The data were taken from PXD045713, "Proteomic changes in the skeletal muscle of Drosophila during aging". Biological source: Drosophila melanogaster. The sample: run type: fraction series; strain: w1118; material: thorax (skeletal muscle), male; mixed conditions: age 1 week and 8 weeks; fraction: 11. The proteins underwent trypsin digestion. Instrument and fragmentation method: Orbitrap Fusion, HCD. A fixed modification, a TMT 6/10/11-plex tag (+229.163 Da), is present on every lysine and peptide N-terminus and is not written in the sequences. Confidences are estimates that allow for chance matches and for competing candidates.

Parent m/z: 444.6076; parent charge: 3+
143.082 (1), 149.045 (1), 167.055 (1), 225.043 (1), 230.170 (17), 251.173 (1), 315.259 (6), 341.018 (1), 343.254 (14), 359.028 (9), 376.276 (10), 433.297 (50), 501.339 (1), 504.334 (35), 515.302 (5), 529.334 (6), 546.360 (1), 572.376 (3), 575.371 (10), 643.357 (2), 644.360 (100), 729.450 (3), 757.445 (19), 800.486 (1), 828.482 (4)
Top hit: LWDLAAGK (confidence 0.99)
PTMs: only the fixed ones | Formula: C57[13C]8H104N12[15N]2O15 | Calculated monoisotopic mass: 1330.8015 Da | Mass error: -0.4 ppm | Neutral mass: 1330.801 Da
Identified fragments:
143.082 1 int(AA)
149.045 1 unknown
167.055 1 unknown
225.043 1 unknown
230.170 17 whole tag
251.173 1 unknown
315.259 6 a1
341.018 1 unknown
343.254 14 b1
359.028 9 unknown
376.276 10 y1
433.297 50 y2
501.339 1 a2
504.334 35 y3
515.302 5 unknown
529.334 6 b2
546.360 1 unknown
572.376 3 unknown
575.371 10 y4
643.357 2 unknown
644.360 100 b3
729.450 3 a4
757.445 19 b4
800.486 1 a5
828.482 4 b5